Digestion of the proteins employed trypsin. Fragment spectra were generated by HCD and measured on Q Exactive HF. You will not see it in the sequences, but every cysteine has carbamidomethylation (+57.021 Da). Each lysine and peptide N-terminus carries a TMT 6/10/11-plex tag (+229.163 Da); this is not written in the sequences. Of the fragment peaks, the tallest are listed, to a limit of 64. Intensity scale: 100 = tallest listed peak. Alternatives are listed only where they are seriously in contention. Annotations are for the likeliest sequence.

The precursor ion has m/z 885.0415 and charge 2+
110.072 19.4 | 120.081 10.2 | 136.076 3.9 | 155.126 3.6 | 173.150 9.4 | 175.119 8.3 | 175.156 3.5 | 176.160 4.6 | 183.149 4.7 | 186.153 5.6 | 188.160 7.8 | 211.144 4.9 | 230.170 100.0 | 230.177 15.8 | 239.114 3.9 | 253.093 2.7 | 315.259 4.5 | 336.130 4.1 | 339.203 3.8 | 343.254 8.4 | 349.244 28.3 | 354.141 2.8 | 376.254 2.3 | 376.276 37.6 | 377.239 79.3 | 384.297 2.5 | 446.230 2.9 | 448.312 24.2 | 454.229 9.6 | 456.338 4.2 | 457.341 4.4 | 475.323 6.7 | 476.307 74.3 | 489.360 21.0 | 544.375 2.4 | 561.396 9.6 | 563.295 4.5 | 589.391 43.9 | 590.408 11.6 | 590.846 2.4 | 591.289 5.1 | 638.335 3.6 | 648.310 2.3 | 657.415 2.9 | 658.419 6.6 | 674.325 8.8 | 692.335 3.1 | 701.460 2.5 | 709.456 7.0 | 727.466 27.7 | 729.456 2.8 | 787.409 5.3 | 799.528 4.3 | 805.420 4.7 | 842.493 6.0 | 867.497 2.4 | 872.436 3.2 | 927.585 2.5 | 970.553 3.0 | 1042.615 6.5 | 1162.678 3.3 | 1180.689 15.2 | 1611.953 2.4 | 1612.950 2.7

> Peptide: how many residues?
Residues: 11.

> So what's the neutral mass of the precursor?
The expression (m/z − 1.00728) × 2 evaluates to 1768.068 Da.

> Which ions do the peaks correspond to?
{"y1 +K": 376.276, "y2 +I": 489.360, "y3 +T": 590.408, "y4 +H": 727.466, "y5 +D": 842.493, "y6 +Q": 970.553, "y8 +PL": 1180.689, "y8++": 590.846, "b1 +F": 377.239, "b2 +V": 476.307, "b3 +L": 589.391, "b5 +PL": 799.528, "b6 +Q": 927.585, "b7 +D": 1042.615, "y4-H2O": 709.456, "y8-H2O": 1162.678, "a1": 349.244, "a2": 448.312, "a3": 561.396, "internal-LP-CO": 183.149, "internal-LP": 211.144, "internal-HT": 239.114, "internal-DH": 253.093, "internal-DHT-H2O": 336.130, "internal-PLQ": 339.203, "internal-DHT": 354.141, "internal-PLQD": 454.229, "internal-PLQDH": 591.289, "internal-PLQDHT": 692.335, "imm H": 110.072, "imm F": 120.081, "cleaved tag": 230.170}

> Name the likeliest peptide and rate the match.
FVLPLQDHTIK (high, 99%)

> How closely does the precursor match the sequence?
The mass error is +1.8 ppm, as the calculated m/z is 885.0399.